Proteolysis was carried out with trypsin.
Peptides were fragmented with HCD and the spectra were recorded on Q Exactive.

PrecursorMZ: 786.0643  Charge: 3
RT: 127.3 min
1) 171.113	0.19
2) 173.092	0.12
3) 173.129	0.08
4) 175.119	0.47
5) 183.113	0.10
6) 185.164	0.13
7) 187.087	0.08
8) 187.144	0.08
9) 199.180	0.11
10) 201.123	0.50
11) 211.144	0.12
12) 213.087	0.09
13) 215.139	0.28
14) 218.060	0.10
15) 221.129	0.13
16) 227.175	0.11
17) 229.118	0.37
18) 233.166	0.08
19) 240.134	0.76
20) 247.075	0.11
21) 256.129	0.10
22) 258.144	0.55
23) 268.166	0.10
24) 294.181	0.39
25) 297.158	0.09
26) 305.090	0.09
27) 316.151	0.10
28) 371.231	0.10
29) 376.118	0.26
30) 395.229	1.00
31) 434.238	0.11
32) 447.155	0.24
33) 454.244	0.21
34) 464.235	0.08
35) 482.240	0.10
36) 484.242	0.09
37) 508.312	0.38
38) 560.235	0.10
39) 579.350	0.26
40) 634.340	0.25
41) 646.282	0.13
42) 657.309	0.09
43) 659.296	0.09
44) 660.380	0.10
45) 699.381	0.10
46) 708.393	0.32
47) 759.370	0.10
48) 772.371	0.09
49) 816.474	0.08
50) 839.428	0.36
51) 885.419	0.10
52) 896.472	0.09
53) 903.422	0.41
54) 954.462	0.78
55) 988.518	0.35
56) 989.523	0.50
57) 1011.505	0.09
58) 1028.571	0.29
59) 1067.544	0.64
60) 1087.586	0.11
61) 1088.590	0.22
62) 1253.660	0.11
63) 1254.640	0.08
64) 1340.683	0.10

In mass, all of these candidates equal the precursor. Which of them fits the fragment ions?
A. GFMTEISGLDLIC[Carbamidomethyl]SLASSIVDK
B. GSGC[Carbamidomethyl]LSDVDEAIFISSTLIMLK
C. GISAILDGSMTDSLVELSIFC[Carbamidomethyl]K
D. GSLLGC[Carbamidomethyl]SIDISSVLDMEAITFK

Choose D, GSLLGC[Carbamidomethyl]SIDISSVLDMEAITFK. Series b and y, matched ions: 1 for A, 0 for B, 3 for C and 12 for D.

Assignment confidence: 99%
Annotation: internal LG = 171.113, internal SL-CO = 173.129, internal SL-H2O = 183.113, internal IT-CO = 187.144, internal LL-CO = 199.180, internal SL = 201.123, internal IT = 215.139, internal GC[Carbamidomethyl] = 218.060, internal LL = 227.175, internal ID = 229.118, b3-H2O = 240.134, internal DM = 247.075, b3 = 258.144, y2 = 294.181, internal GC[Carbamidomethyl]S = 305.090, internal SID = 316.151, b4 = 371.231, internal DME = 376.118, y3 = 395.229, internal DMEA = 447.155, y4 = 508.312, y5 = 579.350, b7-H2O = 657.309, y6 = 708.393, y7 = 839.428, b9-H2O = 885.419, b9 = 903.422, y8 = 954.462, y9 = 1067.544, y12 = 1340.683